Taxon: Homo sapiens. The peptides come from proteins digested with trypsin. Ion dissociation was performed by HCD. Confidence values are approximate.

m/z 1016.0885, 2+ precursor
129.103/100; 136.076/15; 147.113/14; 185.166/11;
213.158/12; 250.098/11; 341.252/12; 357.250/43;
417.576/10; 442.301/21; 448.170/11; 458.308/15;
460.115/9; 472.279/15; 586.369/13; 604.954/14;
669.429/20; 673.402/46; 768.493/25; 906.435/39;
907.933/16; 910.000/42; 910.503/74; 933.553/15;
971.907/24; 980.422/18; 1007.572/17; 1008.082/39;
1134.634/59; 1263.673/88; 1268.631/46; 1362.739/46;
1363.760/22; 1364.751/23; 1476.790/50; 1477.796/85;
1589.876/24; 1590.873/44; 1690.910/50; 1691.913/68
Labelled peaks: 185.166 a2 | 213.158 b2 | 341.252 b3 | 442.301 b4 | 458.308 y4 | 586.369 y6 | 669.429 b6 | 673.402 y7 | 768.493 b7 | 910.000 y17 2+ | 910.503 y17 2+ iso1 | 933.553 y9 | 1007.572 p-NH3 2+ | 1008.082 p-NH3 2+ iso1 | 1134.634 y11 | 1263.673 y12 | 1362.739 y13 | 1476.790 y14 | 1477.796 y14 iso1 | 1589.876 y15 | 1590.873 y15 iso1 | 1690.910 y16 | 1691.913 y16 iso1
Leading candidate: VLKTLNVESNFISGAGILR - 99%
Monoisotopic mass: 2030.1524 Da
Share of listed intensity explained: 67%
Bonds covered: 11 of 18
Source protein: Tropomodulin-1 (TMOD1, P28289)
Protein positions: 253-271
Organism: Homo sapiens
Measured neutral mass: 2030.162 Da